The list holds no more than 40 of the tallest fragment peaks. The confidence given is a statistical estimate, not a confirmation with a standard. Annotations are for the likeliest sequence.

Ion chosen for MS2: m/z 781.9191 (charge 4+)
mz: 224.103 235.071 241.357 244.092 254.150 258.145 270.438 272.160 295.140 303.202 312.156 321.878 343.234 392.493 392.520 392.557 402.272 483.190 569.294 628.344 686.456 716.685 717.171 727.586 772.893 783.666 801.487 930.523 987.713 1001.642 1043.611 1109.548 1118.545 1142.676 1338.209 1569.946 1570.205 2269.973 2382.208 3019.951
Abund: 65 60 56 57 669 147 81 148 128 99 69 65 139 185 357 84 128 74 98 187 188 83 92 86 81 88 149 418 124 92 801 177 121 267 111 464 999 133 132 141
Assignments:
1043.611	y10
254.150	b3-H2O
930.523	y9
1142.676	y11
686.456	y7
801.487	y8
272.160	b3
258.145	int(SAV)
402.272	y4
303.202	y3
312.156	int(PVD)
Best candidate: LSAVYGGTYM[+15.9949]LEKPVDEIVIEDGKVVGVK
Est. probability: 0.90
Next best: none close
Formula: C141H230N32O45S | Precursor mass error: +1.9 ppm | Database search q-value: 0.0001 | Stretches of unproven order: L1-A3, V4-I18, G23-V25, G27-K29

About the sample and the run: Origin (species): Schistosoma mansoni. Sample details: material: esophageal fragment; time: adult, 45 days after mouse infection. The enzyme used for digestion was trypsin.